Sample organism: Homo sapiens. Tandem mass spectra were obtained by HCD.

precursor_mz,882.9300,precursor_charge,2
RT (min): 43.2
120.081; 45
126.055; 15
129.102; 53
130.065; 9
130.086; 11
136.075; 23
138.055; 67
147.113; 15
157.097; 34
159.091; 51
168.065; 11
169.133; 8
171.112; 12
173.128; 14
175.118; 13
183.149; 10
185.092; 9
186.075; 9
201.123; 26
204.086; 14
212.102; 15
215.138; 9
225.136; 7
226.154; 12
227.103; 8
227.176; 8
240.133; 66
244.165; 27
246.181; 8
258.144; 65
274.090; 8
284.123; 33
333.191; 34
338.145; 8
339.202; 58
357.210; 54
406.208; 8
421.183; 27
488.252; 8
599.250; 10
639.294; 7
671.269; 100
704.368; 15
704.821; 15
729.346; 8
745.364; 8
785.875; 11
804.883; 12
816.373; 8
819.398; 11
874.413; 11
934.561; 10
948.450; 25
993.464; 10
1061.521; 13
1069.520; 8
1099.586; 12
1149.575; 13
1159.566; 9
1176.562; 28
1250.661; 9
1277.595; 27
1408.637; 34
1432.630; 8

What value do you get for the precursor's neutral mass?
1763.845 Da, which is the difference m/z − 1.00728 multiplied by 2.

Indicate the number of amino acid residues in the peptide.
The peptide is 14 residues long.

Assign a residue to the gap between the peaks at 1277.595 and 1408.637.
Here the gap is 131.042, a match for methionine (M) with its residue mass of 131.040.

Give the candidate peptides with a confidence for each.
  [Carbamyl]-LTVMTDLEDKNEWK | 99%

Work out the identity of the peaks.
129.102 (a1), 130.086 (y1-17), 147.113 (y1), 157.097 (b1), 159.091 (immonium W), 173.128 (internal TV-28), 201.123 (internal TV), 240.133 (b2-18), 258.144 (b2), 333.191 (y2), 339.202 (b3-18), 357.210 (b3), 488.252 (b4), 704.368 (y5), 704.821 (y11(2+)), 804.883 (y13(2+)), 819.398 (y6), 874.413 (p-17(2+)), 1061.521 (y8), 1277.595 (y10), 1408.637 (y11)

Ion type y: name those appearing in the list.
y1, y2, y5, y6, y8, y10, y11 and y13.

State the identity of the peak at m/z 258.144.
mz=258.144; ion=b2; description=the first 2 residues (LT), charge 1+

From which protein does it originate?
Vesicular integral-membrane protein VIP36 (LMAN2, Q12907), residues 224 to 237.

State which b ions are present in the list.
b1, b2, b3 and b4.